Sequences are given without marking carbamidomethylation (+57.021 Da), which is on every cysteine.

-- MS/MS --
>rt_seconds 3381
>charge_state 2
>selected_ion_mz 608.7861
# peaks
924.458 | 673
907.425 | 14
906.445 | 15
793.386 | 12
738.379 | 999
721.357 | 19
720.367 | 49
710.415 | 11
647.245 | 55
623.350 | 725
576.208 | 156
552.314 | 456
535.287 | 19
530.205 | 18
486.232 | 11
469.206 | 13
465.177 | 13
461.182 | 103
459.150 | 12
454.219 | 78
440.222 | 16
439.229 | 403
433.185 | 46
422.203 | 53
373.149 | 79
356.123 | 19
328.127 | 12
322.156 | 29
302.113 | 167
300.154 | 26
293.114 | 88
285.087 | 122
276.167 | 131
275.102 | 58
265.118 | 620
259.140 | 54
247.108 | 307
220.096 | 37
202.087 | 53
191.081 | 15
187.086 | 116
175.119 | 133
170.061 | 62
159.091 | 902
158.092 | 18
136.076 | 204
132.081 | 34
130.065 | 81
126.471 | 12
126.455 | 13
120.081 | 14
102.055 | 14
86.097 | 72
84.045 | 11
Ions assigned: [(175.119, "y1 +R"), (276.167, "y2 +T"), (439.229, "y3 +Y"), (552.314, "y4 +L"), (623.350, "y5 +A"), (738.379, "y6 +D"), (924.458, "y7 +W"), (293.114, "b2 +EY"), (158.092, "y1-NH3"), (259.140, "y2-NH3"), (422.203, "y3-NH3"), (535.287, "y4-NH3"), (720.367, "y6-H2O"), (721.357, "y6-NH3"), (906.445, "y7-H2O"), (907.425, "y7-NH3"), (454.219, "y7-NH3^2"), (275.102, "b2-H2O"), (461.182, "b3-H2O"), (576.208, "b4-H2O"), (647.245, "b5-H2O"), (102.055, "a1"), (265.118, "a2"), (300.154, "internal DAL"), (302.113, "internal WD"), (373.149, "internal WDA"), (465.177, "internal YWD"), (486.232, "internal WDAL"), (84.045, "immonium E-H2O"), (86.097, "immonium L/I"), (136.076, "immonium Y"), (159.091, "immonium W")]
Assignment: EYWDALYTR, 99%
Calculated monoisotopic mass: 1215.5560 Da; Intensity explained: 86%; Bond coverage: 7 of 8; Order not fixed by the main ion series: E1-Y2

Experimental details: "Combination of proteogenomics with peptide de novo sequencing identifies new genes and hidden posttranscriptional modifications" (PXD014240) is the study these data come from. Origin (species): Sordaria macrospora. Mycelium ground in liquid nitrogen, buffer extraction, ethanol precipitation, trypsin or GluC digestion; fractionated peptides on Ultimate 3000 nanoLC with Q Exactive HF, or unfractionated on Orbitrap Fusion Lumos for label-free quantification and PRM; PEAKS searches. Protease: trypsin.